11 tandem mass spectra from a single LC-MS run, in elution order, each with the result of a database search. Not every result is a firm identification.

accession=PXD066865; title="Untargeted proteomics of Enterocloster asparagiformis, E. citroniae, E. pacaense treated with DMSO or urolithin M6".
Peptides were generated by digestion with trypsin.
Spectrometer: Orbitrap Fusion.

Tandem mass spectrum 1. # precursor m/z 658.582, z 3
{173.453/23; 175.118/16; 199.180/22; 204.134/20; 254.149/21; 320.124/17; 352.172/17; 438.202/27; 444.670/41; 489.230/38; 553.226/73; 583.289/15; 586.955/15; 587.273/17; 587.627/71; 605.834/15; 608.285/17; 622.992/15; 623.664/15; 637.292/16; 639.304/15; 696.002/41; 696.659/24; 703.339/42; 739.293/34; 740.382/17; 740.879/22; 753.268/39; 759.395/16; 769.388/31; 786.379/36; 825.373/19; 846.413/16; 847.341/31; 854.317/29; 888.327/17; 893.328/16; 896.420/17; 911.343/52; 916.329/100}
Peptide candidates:
1. AGYHC[+58.0055]YYFGDGEDGSM[+15.9949]K, fairly high
Ion assignments: 320.124 [internal FGD], 438.202 [y4], 489.230 [y5-64], 553.226 [y5], 739.293 [y7], 753.268 [b6], 847.341 [y9-64], 854.317 [y8], 893.328 [y9-18], 911.343 [y9], 916.329 [b7]

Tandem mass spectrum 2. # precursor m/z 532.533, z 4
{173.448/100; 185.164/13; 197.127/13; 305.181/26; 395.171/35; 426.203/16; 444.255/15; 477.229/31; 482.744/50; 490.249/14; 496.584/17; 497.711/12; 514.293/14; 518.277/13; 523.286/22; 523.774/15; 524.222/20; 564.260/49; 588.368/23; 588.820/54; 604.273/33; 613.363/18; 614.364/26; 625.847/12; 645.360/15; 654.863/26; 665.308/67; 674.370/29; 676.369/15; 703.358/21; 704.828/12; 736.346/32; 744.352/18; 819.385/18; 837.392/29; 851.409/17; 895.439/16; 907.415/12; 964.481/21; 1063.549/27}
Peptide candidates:
1. KNHVDQEIVILTATSGDTGK at M+1, high
Ion assignments: 305.181 [y3], 426.203 [b7^2], 477.229 [y5], 482.744 [b8^2], 564.260 [y6], 588.820 [b10^2], 645.360 [b11^2], 665.308 [y7], 736.346 [y8], 819.385 [y9-18], 837.392 [y9], 964.481 [b8], 1063.549 [b9]

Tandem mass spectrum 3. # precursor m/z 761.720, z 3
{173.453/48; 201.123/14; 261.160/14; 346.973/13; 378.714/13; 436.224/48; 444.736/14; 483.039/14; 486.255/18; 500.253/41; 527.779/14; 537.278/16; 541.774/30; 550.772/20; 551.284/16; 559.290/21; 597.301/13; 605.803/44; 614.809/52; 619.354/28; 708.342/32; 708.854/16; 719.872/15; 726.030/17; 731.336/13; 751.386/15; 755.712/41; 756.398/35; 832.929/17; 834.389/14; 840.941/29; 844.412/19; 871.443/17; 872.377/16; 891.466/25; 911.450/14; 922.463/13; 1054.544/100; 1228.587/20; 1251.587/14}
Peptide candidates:
1. RLSVYHDQTQPLIEYYEK at M+1, high
Ion assignments: 201.123 [internal LS], 378.714 [b6^2], 436.224 [b7^2], 500.253 [b8^2], 527.779 [y8^2], 541.774 [b9-18^2], 550.772 [b9^2], 605.803 [b10-18^2], 614.809 [b10^2], 619.354 [b5], 719.872 [b12^2], 731.336 [y5], 755.712 [parent-17^3], 840.941 [b14^2], 844.412 [y6], 871.443 [b7], 922.463 [b15^2], 1054.544 [y8], 1228.587 [b10]

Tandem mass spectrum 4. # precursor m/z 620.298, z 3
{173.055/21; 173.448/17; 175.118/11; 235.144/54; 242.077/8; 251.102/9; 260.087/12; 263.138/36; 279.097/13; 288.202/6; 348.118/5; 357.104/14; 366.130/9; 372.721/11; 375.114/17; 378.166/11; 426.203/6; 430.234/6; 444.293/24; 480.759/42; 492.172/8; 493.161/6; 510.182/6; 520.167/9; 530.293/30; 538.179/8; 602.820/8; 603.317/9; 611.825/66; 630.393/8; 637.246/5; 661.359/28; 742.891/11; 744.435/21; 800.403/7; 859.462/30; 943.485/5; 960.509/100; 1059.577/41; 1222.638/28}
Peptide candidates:
1. DGSDYVYVTDNK(cm)GVIR, medium
Ion assignments: 173.055 [b2], 175.118 [y1], 235.144 [internal YV-28], 242.077 [b3-18], 251.102 [internal DY-28], 260.087 [b3], 263.138 [internal YV], 279.097 [internal DY], 288.202 [y2], 348.118 [internal SDY-18], 357.104 [b4-18], 366.130 [internal SDY], 372.721 [y6^2], 375.114 [b4], 378.166 [internal DYV], 426.203 [internal YVY], 430.234 [y7^2], 444.293 [y4], 480.759 [y8^2], 510.182 [a5], 520.167 [b5-18], 530.293 [y9^2], 538.179 [b5], 602.820 [y10-18^2], 603.317 [y10-18^2 iso1], 611.825 [y10^2], 630.393 [y5], 637.246 [b6], 661.359 [y11^2], 742.891 [y12^2], 744.435 [y6], 800.403 [y13^2], 859.462 [y7], 943.485 [y8-17], 960.509 [y8], 1059.577 [y9], 1222.638 [y10]

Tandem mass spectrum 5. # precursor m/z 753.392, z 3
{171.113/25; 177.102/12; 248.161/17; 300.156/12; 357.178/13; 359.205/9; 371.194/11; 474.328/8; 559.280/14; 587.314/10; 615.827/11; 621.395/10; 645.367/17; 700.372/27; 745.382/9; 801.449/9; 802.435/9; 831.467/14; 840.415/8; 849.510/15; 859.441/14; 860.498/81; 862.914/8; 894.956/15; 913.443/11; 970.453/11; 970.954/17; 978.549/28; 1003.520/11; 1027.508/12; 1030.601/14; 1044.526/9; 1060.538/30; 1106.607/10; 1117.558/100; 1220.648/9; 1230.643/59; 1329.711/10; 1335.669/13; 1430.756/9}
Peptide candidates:
1. AVADLADATTVIGGGDSVNAVK(cm)R, medium
Ion assignments: 171.113 [b2], 300.156 [internal ADL], 357.178 [b4], 371.194 [internal ADLA], 559.280 [y11^2], 615.827 [y12^2], 645.367 [y5], 831.467 [y7], 859.441 [y17^2], 894.956 [y18^2], 1003.520 [y9], 1044.526 [y21^2], 1060.538 [y10], 1117.558 [y11], 1230.643 [y12], 1329.711 [y13], 1430.756 [y14]

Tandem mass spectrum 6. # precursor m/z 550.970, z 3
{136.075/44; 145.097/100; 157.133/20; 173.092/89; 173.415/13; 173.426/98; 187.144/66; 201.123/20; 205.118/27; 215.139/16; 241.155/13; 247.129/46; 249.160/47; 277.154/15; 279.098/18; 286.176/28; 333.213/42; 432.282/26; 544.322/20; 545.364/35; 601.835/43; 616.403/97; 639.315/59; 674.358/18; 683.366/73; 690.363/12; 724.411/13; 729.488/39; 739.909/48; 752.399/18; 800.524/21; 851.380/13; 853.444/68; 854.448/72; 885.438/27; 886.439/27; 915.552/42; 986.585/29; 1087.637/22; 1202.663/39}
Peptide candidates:
1. TALYDTADAIALVKK(cm), medium
Ion assignments: 136.075 [imm. Y], 145.097 [a2], 173.092 [b2], 205.118 [y1], 249.160 [internal LY-28], 277.154 [internal LY], 279.098 [internal YD], 286.176 [b3], 333.213 [y2], 432.282 [y3], 544.322 [y10^2], 545.364 [y4], 601.835 [y11^2], 616.403 [y5], 674.358 [y12-18^2], 683.366 [y12^2], 729.488 [y6], 739.909 [y13^2], 800.524 [y7], 851.380 [b8], 915.552 [y8], 986.585 [y9], 1087.637 [y10], 1202.663 [y11]

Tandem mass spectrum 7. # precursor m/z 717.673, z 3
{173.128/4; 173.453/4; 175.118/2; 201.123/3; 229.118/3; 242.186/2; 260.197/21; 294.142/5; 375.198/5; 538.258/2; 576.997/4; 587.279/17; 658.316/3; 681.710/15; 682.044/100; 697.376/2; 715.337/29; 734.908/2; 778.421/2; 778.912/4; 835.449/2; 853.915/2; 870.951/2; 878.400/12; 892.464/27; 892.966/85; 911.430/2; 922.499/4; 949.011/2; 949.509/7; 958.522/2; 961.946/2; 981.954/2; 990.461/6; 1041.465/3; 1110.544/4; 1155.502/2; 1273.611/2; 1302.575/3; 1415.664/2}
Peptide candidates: no reliable match

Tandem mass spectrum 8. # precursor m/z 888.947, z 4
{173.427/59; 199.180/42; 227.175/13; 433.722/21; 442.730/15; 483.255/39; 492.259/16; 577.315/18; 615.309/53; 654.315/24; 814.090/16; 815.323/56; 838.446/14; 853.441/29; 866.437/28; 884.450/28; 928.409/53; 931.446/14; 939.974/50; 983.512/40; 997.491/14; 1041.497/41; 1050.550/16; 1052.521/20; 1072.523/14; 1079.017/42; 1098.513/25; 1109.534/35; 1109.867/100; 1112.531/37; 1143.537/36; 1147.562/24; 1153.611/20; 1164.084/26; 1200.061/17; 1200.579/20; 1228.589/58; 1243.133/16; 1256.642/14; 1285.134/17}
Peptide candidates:
1. NSKDGIPATVIGIEYDPNRTANIALIC[+58.0055]YADGTK at M+1, fairly high
Ion assignments: 199.180 [internal LI-28], 227.175 [internal LI], 433.722 [b9-18^2], 442.730 [b9^2], 483.255 [b10-18^2], 492.259 [b10^2], 577.315 [b12^2], 615.309 [b6], 654.315 [y6], 814.090 [b23^3], 815.323 [y7], 866.437 [b9-18], 884.450 [b9], 928.409 [y8], 931.446 [y17-17^2], 939.974 [y17^2], 983.512 [b10], 997.491 [y18^2], 1041.497 [y9], 1079.017 [y19^2], 1112.531 [y10], 1143.537 [y20^2], 1153.611 [b12], 1164.084 [b22^2], 1228.589 [y22^2], 1285.134 [y23^2]

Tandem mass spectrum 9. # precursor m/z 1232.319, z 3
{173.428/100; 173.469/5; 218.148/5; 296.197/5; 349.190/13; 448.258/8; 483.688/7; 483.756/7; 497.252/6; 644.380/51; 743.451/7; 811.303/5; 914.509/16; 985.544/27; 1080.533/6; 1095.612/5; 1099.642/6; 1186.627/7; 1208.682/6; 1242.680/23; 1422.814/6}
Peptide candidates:
1. IAEPLSQIDKITIIGGGGNDSESGVGSIAGNVPVVMAK at M+1, fairly high
Ion assignments: 218.148 [y2], 296.197 [internal VPV], 349.190 [y3], 448.258 [y4], 644.380 [y6], 743.451 [y7], 914.509 [y9], 985.544 [y10], 1095.612 [b10], 1208.682 [b11], 1242.680 [y13], 1422.814 [b13]

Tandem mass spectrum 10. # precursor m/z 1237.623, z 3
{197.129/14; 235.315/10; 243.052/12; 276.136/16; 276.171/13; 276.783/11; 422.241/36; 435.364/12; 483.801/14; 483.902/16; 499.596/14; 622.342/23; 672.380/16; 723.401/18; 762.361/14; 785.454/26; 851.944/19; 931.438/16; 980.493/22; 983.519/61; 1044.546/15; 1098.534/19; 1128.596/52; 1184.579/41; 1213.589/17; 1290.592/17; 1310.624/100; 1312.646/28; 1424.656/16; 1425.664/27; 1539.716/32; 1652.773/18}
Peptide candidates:
1. APVFKEIGTGGAPVSQYWAVINNPDDPYTSLFQK at M+1, low
2. APVFKEIGTGGAPVSQYWAVIN(deam)NPDDPYTSLFQK, very low
3. APVFKEIGTGGAPVSQYWAVINN(deam)PDDPYTSLFQK, very low
Ion assignments (first sequence): 197.129 [internal PV], 276.136 [internal FQ], 276.171 [internal FK], 422.241 [y3], 672.380 [b6], 723.401 [y6], 785.454 [b7], 851.944 [b17^2], 980.493 [b19^2], 983.519 [y8], 1098.534 [y9], 1128.596 [b12], 1184.579 [y20-18^2], 1213.589 [y10], 1310.624 [y11], 1424.656 [y12], 1425.664 [y26-18^2]

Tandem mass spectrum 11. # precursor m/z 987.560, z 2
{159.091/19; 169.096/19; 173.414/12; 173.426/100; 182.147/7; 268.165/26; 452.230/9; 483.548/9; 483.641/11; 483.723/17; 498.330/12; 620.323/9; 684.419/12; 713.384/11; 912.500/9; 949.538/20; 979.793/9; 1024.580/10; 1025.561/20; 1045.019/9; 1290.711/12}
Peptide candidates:
1. LGGELEIIQAPPAWPAVIV at M+1, low
Ion assignments: 159.091 [imm. W], 268.165 [internal PAV], 452.230 [internal PPAW], 498.330 [y5], 620.323 [internal PPAWPA], 684.419 [y6], 949.538 [y9], 1024.580 [b10]